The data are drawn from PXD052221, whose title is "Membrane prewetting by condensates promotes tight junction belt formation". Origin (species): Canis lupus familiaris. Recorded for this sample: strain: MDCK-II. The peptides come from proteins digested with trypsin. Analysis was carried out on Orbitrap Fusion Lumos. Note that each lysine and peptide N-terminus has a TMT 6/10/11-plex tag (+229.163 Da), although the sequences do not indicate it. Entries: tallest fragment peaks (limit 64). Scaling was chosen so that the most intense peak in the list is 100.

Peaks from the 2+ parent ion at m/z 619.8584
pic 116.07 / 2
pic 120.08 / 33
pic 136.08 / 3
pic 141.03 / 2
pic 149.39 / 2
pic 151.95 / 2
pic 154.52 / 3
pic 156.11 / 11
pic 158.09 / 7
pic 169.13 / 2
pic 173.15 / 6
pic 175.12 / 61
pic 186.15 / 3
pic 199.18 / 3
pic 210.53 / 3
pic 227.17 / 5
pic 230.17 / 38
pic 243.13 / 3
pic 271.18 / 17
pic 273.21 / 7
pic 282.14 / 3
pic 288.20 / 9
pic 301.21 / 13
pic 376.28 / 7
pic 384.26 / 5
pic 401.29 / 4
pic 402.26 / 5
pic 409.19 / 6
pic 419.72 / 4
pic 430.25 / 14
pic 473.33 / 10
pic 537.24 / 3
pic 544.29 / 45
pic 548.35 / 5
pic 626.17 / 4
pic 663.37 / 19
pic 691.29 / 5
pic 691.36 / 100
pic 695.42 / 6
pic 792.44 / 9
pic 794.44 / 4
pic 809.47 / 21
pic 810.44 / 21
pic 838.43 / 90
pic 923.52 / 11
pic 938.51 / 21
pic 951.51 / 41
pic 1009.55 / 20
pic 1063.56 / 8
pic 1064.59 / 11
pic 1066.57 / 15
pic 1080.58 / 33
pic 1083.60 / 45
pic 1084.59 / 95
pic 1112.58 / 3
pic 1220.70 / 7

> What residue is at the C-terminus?
Arginine (R)

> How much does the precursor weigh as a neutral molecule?
The expression (m/z − 1.00728) × 2 evaluates to 1237.702 Da.

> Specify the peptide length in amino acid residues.
8 amino acid residues.

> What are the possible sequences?
AENFFILR
Confidence: 99%

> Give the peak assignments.
immonium F = 120.08; y1-NH3+ = 158.09; y1+ = 175.12; internal-IL-CO = 199.18; internal-IL = 227.17; intact tag = 230.17; y2-NH3+ = 271.18; a1+ = 273.21; y2+ = 288.20; b1+ = 301.21; y3-NH3+ = 384.26; y3+ = 401.29; a2+ = 402.26; internal-NFF = 409.19; b2+ = 430.25; b3+ = 544.29; y4+ = 548.35; a4+ = 663.37; b4+ = 691.36; y5+ = 695.42; y6-NH3+ = 792.44; y6+ = 809.47; a5+ = 810.44; b5+ = 838.43; a6+ = 923.52; y7+ = 938.51; b6+ = 951.51; b7+ = 1064.59